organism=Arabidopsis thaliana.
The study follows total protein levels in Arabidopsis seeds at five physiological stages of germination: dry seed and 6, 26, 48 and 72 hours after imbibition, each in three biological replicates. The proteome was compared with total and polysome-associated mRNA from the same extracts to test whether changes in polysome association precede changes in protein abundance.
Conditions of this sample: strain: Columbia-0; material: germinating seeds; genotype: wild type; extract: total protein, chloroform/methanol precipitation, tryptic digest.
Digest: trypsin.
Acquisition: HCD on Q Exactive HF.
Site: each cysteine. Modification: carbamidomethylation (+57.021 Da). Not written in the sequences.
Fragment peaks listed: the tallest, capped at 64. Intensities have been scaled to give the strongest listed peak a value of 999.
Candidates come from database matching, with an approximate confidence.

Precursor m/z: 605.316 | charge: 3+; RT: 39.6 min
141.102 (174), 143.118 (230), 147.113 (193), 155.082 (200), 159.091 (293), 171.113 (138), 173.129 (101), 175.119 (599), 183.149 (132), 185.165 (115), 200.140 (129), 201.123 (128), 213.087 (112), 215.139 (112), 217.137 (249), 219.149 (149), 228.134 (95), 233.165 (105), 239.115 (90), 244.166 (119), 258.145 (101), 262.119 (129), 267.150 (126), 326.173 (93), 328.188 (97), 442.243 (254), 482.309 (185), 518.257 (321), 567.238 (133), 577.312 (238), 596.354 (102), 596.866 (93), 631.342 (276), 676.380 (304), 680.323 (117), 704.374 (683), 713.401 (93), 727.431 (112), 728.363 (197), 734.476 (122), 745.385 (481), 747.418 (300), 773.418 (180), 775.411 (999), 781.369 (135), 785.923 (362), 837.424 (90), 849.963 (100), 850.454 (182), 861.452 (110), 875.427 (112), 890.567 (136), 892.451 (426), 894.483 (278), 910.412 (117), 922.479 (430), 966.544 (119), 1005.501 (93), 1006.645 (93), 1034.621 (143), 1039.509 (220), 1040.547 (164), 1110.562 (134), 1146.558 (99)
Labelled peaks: 147.11 = y1 +K; 518.26 = y4 +NQE; 631.34 = y5 +L; 745.39 = y6 +N; 892.45 = y7 +F; 1110.56 = y9 +AF; 442.24 = b4; 704.37 = b6 +YV; 775.41 = b7 +A; 922.48 = b8 +F; 258.15 = y2-H2O; 728.36 = y6-NH3; 875.43 = y7-NH3; 676.38 = a6; 747.42 = a7; 894.48 = a8
Peptide call: RGEVYVAFFNLNQEK (0.99)
Modified residues: none
Molecular formula: C83H124N22O24
Theoretical neutral mass: 1812.9159 Da
Cleavages seen: 8 of 14
Neutral mass: 1812.926 Da